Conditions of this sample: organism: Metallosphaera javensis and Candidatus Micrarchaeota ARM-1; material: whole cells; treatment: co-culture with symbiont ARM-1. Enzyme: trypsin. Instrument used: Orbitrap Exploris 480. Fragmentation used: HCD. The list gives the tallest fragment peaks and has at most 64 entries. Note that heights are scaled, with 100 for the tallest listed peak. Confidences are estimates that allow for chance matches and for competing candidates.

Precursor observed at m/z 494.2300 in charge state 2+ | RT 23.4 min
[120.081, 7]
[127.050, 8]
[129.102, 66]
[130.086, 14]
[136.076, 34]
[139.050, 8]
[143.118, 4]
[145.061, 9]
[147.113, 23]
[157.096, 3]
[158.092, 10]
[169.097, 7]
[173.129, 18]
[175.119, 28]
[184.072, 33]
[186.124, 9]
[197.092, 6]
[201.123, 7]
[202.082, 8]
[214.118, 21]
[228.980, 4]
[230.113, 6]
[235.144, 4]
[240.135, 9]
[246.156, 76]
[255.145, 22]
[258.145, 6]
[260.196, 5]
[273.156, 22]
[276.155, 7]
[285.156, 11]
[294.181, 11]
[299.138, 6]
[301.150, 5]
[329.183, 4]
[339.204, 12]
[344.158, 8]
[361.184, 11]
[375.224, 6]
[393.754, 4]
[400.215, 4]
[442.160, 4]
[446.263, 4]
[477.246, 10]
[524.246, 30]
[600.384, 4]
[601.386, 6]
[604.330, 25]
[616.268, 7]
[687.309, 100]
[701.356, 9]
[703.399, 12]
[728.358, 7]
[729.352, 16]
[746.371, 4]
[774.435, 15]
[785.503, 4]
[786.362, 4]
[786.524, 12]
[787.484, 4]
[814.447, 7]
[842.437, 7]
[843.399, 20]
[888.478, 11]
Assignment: GSGVYYDAR [confident]
Error: -0.3 ppm
Matched intensity: 54%
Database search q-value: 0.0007
Peak annotations:
175.119	y1 +R
246.156	y2 +A
361.184	y3 +D
524.246	y4 +Y
687.309	y5 +Y
344.158	y5++
843.399	y7 +GV
145.061	b2 +GS
202.082	b3 +G
301.150	b4 +V
158.092	y1-NH3
127.050	b2-H2O
184.072	b3-H2O
273.156	a4
129.102	int(GV-CO)
157.096	int(GV)
442.160	int(YYD)
136.076	imm. Y